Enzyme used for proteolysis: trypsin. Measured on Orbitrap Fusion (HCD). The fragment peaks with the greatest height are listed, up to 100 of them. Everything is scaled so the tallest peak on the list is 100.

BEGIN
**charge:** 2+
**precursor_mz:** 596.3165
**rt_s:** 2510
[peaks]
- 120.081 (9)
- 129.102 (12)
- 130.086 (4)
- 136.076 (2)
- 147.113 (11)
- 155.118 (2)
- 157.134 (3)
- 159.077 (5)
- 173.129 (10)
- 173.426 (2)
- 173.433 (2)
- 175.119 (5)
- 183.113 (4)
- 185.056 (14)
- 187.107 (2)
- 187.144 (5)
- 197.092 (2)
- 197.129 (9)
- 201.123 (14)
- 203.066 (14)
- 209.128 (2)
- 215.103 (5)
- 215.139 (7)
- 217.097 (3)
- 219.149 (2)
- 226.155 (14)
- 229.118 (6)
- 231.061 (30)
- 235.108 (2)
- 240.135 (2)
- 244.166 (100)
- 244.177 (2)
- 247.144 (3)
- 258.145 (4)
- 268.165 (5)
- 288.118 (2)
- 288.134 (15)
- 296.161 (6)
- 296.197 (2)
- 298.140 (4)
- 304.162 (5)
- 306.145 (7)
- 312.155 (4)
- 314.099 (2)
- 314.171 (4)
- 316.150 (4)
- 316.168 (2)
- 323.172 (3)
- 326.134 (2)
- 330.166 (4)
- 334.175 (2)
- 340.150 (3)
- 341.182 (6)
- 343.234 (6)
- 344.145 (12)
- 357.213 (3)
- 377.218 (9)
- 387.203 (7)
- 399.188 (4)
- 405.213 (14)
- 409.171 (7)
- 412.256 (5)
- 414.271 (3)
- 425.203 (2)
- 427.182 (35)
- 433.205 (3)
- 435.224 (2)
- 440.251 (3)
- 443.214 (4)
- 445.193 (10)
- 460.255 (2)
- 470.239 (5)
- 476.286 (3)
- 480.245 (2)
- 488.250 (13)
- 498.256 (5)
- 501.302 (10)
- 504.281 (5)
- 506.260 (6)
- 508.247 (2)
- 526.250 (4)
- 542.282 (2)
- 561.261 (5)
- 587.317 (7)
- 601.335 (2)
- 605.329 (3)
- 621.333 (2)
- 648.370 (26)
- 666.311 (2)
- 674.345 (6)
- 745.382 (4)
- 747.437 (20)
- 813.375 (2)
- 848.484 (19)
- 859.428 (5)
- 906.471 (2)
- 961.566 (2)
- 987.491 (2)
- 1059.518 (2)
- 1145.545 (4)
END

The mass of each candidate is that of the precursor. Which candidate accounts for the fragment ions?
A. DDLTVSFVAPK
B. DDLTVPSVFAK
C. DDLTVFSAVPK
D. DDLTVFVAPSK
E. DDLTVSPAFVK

Choice C, DDLTVFSAVPK. Matching the b and y ions to the spectrum gives 10 for A, 8 for B, 12 for C, 9 for D and 8 for E.

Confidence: 99%
Explained peaks: 147.113 y1; 244.166 y2; 343.234 y3; 414.271 y4; 501.302 y5; 648.370 y6; 747.437 y7; 848.484 y8; 961.566 y9; 231.061 b2; 344.145 b3; 445.193 b4; 129.102 y1-18; 130.086 y1-17; 226.155 y2-18; 326.134 b3-18; 427.182 b4-18; 526.250 b5-18; 203.066 a2; 316.150 a3; 587.317 precursor-18^2; 159.077 internal SA; 173.129 internal TV-28; 183.113 internal TV-18; 187.144 internal LT-28; 197.129 internal VP; 201.123 internal TV; 215.139 internal LT; 217.097 internal FS-18; 219.149 internal VF-28; 229.118 internal DL; 235.108 internal FS; 240.135 internal SAV-18; 247.144 internal VF; 258.145 internal SAV; 268.165 internal AVP; 288.134 internal FSA-18; 306.145 internal FSA; 312.155 internal DLT-18; 316.168 internal VFS-18; 330.166 internal DLT; 334.175 internal VFS; 405.213 internal VFSA; 435.224 internal TVFS; 120.081 imm F